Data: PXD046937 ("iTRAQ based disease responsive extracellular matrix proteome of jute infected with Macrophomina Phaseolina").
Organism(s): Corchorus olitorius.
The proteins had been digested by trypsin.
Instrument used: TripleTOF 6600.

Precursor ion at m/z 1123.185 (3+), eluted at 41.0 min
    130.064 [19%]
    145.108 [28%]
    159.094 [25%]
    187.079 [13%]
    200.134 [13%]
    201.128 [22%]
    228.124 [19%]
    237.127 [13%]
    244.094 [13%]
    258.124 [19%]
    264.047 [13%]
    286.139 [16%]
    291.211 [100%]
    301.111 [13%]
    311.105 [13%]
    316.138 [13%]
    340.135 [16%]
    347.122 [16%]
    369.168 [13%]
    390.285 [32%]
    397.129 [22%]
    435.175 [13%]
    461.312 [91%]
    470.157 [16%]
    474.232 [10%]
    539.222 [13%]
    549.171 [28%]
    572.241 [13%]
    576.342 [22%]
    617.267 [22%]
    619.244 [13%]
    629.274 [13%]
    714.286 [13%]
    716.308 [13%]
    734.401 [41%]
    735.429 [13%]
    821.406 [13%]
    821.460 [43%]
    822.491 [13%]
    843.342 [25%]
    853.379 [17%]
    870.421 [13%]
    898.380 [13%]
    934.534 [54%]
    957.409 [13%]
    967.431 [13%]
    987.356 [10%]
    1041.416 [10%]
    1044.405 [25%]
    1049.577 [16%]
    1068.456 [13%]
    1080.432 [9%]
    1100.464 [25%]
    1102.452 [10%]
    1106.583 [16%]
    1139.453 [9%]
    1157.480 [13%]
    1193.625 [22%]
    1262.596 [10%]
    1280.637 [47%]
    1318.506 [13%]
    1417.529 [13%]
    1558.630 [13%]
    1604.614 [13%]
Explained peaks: 145.108 cleaved tag, 159.094 imm(W), 244.094 int(EN), 258.124 int(AW), 264.047 int(C[+45.9877]N), 286.139 b3+, 291.211 y1+, 347.122 int(SSGD), 390.285 y2+, 461.312 y3+, 549.171 b5+, 576.342 y4+, 619.244 b12-NH3++, 821.460 y7+, 898.380 b8+, 934.534 y8+, 967.431 b9-H2O+, 1049.577 y9+, 1100.464 b10+, 1106.583 y10+, 1139.453 b11-H2O+, 1157.480 b11+, 1193.625 y11+, 1280.637 y12+
First choice: IGDC[+45.9877]NLVHSDGPYGENLAWSSGDLSGTDAVK[+144.1021] (99%)
Mods: methylthio (MMTS) blocking on C4 and an iTRAQ 4-plex tag on K31
Elemental formula: C140[13C]3H219N38[15N]O51S2
Monoisotopic mass: 3366.5255 Da
Matched intensity: 54%
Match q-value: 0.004
Protein's organism: Corchorus olitorius